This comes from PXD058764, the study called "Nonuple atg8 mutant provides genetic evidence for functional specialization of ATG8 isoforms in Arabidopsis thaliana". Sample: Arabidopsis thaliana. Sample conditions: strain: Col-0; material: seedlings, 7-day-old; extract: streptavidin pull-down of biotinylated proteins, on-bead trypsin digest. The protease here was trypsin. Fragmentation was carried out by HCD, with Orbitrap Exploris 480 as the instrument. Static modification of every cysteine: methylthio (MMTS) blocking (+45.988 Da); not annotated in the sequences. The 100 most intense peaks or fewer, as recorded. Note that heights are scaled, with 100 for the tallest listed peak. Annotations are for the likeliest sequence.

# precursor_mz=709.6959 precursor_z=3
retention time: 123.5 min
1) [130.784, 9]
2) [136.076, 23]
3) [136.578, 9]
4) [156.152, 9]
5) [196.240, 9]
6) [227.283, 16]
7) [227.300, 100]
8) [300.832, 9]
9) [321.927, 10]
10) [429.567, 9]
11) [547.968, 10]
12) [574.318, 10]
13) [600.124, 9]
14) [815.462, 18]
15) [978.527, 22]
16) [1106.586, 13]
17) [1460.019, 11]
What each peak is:
- imm Y, 136.076
- y5, 574.318
- y7, 815.462
- y8, 978.527
- y9, 1106.586
Putative peptide: WTTAGYDLIQYLQQGIEK (low, 60%)
Neutral mass: 2126.066 Da